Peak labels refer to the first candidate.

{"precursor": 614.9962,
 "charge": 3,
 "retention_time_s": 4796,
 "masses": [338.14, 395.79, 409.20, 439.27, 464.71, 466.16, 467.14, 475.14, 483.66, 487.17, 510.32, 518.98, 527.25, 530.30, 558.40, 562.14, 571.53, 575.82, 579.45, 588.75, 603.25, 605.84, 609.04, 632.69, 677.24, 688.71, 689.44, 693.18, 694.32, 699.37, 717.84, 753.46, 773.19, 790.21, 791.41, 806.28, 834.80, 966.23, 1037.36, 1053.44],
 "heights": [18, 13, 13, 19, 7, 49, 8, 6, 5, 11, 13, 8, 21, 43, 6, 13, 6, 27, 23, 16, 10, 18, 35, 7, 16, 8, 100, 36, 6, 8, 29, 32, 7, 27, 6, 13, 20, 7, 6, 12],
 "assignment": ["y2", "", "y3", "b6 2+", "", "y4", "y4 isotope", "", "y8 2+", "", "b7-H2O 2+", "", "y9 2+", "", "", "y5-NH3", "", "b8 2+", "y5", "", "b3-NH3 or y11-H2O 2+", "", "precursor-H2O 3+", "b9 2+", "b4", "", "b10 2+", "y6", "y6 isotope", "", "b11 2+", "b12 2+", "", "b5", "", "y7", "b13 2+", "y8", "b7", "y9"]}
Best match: (+229.16)-YNLGISC(+57.02)INLGAYR
Confidence: 0.99
PTMs: a TMT 6/10/11-plex tag on the N-terminus and carbamidomethylation on C7; Chemical formula: C79[13C]4H132N21[15N]O23S; Calculated mass: 1841.9661 Da; Error: +0.4 ppm; Share of listed intensity explained: 77%; Bond coverage: 10 of 13; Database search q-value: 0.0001; Protein: PEX5-related protein (Pex5l, Q8C437); Protein's organism: Mus musculus; Precursor neutral mass: 1841.967 Da; Stretches of unproven order: Y1-G4

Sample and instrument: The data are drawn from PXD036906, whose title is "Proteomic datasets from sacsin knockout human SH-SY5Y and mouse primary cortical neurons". Biological source: Mus musculus. The proteins underwent trypsin digestion. The technique used to fragment the peptides was CID. MS2 resolution: low (0.5 m/z tolerance).